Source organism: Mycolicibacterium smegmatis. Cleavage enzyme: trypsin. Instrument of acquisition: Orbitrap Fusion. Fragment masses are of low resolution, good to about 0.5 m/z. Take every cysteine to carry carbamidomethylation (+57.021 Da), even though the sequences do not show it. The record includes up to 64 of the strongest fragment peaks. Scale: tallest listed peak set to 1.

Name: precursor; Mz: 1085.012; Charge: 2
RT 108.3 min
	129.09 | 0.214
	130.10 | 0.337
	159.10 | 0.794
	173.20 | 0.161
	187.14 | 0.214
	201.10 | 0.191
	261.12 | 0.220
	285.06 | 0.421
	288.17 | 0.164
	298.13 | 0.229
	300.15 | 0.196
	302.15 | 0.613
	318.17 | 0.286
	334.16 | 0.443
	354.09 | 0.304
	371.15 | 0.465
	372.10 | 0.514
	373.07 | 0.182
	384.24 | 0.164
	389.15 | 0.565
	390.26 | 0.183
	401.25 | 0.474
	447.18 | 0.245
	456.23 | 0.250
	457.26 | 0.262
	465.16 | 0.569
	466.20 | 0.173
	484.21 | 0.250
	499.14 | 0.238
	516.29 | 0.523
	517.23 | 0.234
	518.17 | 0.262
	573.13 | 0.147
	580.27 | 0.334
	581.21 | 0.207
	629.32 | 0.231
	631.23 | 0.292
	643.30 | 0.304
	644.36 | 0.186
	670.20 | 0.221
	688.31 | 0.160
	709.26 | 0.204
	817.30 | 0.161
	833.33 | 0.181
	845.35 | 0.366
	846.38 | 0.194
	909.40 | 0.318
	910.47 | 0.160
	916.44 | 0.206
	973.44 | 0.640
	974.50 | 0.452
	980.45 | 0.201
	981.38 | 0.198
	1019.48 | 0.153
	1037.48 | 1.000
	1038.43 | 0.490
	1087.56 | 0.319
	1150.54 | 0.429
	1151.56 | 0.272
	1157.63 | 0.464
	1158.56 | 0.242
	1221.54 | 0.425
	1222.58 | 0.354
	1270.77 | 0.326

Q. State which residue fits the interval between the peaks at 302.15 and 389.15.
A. They sit 87.00 apart, and that matches serine (S) (residue mass 87.03).

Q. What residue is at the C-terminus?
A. The residue is lysine (K).

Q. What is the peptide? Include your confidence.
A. WDSLGEFLALGASLEDM(ox)GNK (99%)

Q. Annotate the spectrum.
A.
  129.09 y1-H2O
  130.10 y1-NH3
  261.12 y2
  300.15 y3-H2O
  302.15 b2
  318.17 y3
  371.15 b3-H2O
  389.15 b3
  390.26 b3 13C
  447.18 y4-H2O
  465.16 y4
  466.20 y4 13C
  484.21 b4-H2O
  580.27 y5
  670.20 b6-H2O
  688.31 b6
  709.26 y6
  817.30 b7-H2O
  909.40 y8
  910.47 y8 13C
  980.45 y9
  1019.48 b9
  1037.48 y10
  1038.43 y10 13C
  1150.54 y11
  1151.56 y11 13C
  1221.54 y12
  1222.58 y12 13C

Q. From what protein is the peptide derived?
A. Isocitrate dehydrogenase [NADP] (MSMEG_1654, A0QSZ3), residues 604 to 623.

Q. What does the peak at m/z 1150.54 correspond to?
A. For m/z 1150.54, the assignment is y11: the last 11 residues (LGASLEDMGNK), charge 1+.